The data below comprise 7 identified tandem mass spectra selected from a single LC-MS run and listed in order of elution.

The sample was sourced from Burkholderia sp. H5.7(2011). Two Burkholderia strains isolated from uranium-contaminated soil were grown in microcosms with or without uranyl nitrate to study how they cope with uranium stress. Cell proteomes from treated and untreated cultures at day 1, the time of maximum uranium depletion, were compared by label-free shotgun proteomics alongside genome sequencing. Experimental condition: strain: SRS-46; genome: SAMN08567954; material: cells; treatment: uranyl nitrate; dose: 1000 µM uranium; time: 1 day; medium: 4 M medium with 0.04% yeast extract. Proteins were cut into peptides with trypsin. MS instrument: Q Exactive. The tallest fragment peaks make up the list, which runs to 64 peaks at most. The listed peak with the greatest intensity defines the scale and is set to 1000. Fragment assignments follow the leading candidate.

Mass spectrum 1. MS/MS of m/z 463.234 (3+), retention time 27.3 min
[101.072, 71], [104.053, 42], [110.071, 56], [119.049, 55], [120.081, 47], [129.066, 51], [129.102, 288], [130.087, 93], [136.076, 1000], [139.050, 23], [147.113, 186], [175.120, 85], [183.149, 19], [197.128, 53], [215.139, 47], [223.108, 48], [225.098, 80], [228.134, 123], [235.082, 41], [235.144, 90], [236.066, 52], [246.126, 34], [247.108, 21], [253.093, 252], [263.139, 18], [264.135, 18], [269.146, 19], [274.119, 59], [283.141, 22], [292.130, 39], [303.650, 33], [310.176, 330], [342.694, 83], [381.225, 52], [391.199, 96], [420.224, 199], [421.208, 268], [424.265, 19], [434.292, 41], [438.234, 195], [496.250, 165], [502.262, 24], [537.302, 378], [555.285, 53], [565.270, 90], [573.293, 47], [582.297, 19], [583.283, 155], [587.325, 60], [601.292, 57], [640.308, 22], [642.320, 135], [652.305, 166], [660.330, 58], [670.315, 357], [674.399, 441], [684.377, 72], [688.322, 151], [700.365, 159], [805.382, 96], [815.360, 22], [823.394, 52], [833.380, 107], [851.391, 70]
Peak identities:
ion	m/z
y1	147.113
y2	310.176
y3	438.234
y4	537.302
y5	700.365
b5	601.292
b6	688.322
b7	851.391
y1-H2O	129.102
y1-NH3	130.087
y3-H2O	420.224
y3-NH3	421.208
b3-H2O	381.225
b4-H2O	496.250
b5-H2O	583.283
b6-H2O	670.315
b7-H2O	833.380
a2	215.139
a6	660.330
a7	823.394
internal-VQ	228.134
internal-YV-CO	235.144
internal-YV	263.139
internal-QY-CO	264.135
internal-QY	292.130
internal-YVQ	391.199
Q immonium	101.072
Y immonium	136.076
Proposed sequence: ELRDSSYVQYK
Match probability: 0.99

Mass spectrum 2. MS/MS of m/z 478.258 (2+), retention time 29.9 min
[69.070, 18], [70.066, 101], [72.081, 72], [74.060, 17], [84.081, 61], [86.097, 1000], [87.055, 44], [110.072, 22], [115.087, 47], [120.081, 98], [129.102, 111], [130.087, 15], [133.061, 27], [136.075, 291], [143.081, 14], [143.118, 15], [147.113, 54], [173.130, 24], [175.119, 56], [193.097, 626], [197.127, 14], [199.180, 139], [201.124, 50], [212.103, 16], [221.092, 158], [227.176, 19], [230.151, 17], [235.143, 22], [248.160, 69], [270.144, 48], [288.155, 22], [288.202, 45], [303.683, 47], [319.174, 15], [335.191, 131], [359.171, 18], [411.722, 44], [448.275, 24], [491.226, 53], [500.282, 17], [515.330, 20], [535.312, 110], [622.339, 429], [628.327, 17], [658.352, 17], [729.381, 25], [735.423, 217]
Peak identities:
ion	m/z
y1	147.113
y2	248.160
y3	335.191
y4	448.275
y5	535.312
y6	622.339
y7	735.423
b2	221.092
y1-H2O	129.102
y1-NH3	130.087
y2-H2O	230.151
a2	193.097
internal-IS-CO	173.130
internal-IS	201.124
internal-ISS-H2O	270.144
internal-ISS	288.155
T immonium	74.060
K-NH3 immonium	84.081
L/I immonium	86.097
Y immonium	136.075
Proposed sequence: GYISSLSTK
Match probability: 0.99

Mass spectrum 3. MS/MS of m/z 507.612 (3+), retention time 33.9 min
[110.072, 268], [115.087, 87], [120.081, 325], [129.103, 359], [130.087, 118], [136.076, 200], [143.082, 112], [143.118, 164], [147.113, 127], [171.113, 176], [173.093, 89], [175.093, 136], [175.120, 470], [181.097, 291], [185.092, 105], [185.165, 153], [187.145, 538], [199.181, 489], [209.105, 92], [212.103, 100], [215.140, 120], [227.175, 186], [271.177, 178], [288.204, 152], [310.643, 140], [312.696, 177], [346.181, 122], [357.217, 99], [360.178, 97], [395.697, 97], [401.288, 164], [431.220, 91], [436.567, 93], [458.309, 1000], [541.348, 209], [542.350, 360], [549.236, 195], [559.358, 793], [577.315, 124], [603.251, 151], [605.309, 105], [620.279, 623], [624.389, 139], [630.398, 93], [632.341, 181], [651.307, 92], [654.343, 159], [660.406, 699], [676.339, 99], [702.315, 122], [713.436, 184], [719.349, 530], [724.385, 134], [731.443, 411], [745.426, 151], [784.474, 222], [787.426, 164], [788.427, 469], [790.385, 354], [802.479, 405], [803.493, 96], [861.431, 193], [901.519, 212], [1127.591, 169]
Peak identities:
ion	m/z
y1	175.120
y2	288.204
y3	401.288
y4	458.309
y5	559.358
y6	660.406
y7	731.443
y8	802.479
b2	212.103
b6	620.279
b6^2	310.643
b7	719.349
b7^2	360.178
b8	790.385
b8^2	395.697
b9	861.431
b9^2	431.220
y2-NH3	271.177
y5-H2O	541.348
y7-H2O	713.436
y7-H2O^2	357.217
y8-H2O	784.474
b6-NH3	603.251
internal-AA-CO	115.087
internal-AA	143.082
internal-AV-CO	143.118
internal-AV	171.113
internal-AT	173.093
internal-IL-CO	199.181
internal-HA	209.105
internal-IL	227.175
internal-PEHAAV	605.309
H immonium	110.072
Proposed sequence: NPEHAAVAATTGILR
Match probability: 0.99

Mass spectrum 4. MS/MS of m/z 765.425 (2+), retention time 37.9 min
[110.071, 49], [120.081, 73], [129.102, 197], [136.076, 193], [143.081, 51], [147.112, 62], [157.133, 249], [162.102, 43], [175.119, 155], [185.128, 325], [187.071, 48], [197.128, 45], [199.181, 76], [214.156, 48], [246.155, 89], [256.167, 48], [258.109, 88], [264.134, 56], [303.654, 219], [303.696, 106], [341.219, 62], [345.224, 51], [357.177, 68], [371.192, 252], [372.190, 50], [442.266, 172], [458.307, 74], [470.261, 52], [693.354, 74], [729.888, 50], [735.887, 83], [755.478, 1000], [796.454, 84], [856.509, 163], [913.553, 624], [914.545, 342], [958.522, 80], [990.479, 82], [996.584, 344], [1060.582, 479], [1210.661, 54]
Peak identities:
ion	m/z
y1	175.119
y2	246.155
y3	345.224
y4	458.307
y7	755.478
y9	913.553
y10	1060.582
b2	185.128
b3	256.167
b4	371.192
b5	470.261
y10-CH4SO	996.584
a2	157.133
a5	442.266
internal-AA	143.081
internal-AD	187.071
internal-AAD	258.109
internal-AADV	357.177
Proposed sequence: LAADVM[+15.9949]GTPTVLVAR
Match probability: 0.99

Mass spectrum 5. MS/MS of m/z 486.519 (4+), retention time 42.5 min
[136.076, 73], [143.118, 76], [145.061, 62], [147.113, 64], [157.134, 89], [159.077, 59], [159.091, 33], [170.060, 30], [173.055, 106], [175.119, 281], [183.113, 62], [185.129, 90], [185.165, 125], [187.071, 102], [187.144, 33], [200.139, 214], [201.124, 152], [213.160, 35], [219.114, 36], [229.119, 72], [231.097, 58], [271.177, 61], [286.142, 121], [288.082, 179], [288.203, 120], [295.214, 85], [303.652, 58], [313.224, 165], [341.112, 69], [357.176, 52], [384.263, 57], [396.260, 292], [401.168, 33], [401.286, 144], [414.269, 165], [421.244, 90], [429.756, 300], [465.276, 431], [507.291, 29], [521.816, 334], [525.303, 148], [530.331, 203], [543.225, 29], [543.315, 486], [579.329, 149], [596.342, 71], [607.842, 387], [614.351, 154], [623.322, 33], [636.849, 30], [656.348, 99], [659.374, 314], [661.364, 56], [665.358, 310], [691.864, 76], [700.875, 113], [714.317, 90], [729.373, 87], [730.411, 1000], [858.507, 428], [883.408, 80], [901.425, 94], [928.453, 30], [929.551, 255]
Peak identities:
ion	m/z
y1	175.119
y2	288.203
y3	401.286
y4	530.331
y5	659.374
y6	730.411
y7	858.507
y7^2	429.756
y8	929.551
y8^2	465.276
y9^2	521.816
y10^2	579.329
y11^2	607.842
y12^2	665.358
y13^2	700.875
b2	200.139
b3	313.224
b4	414.269
b5	543.315
b6	614.351
b7	729.373
b9	901.425
y2-NH3	271.177
y3-NH3	384.263
y7-NH3^2	421.244
y12-H2O^2	656.348
y13-H2O^2	691.864
b2-NH3	183.113
b3-H2O	295.214
b4-H2O	396.260
b5-H2O	525.303
b6-H2O	596.342
internal-DG-CO	145.061
internal-AL-CO	157.134
internal-AD-CO	159.077
internal-DG	173.055
internal-AL	185.129
internal-AD	187.071
internal-DL-CO	201.124
internal-DL	229.119
internal-TE	231.097
internal-GDL	286.142
internal-DGD	288.082
internal-GDLA	357.176
internal-DGDL	401.168
Proposed sequence: KALTEADGDLAKAEELLR
Match probability: 0.99

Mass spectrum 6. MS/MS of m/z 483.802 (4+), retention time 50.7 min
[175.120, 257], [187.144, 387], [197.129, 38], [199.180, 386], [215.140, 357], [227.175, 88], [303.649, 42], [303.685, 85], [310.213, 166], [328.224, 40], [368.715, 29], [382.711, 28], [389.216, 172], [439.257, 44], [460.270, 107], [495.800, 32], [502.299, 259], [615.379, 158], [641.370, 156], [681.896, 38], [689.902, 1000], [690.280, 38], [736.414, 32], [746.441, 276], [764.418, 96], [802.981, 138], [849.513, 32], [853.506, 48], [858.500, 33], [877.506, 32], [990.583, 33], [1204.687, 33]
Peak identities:
ion	m/z
y1	175.120
y3	389.216
y4	502.299
y5	615.379
y10^2	641.370
y11^2	689.902
y11^3	460.270
y12^2	746.441
y13^2	802.981
y14^2	853.506
b2	227.175
b3	328.224
b3-H2O	310.213
a2	199.180
internal-LT-CO	187.144
internal-LT-H2O	197.129
internal-LT	215.140
internal-PHRYPI	764.418
Proposed sequence: ILTLLPHRYPILLVDR
Match probability: 0.99

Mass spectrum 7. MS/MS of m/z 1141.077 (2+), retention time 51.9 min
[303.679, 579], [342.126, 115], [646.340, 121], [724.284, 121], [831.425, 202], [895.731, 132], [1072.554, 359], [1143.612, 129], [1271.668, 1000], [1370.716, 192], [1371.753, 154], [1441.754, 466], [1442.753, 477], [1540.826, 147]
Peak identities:
ion	m/z
y6	646.340
y8	831.425
y10	1072.554
y11	1143.612
y13	1271.668
y14	1370.716
y15	1441.754
y16	1540.826
b7-NH3	724.284
internal-PDE	342.126
y15 iso1	1442.753
Proposed sequence: DVNPDEAVAVGAAIQGQVLSGDR
Match probability: 0.90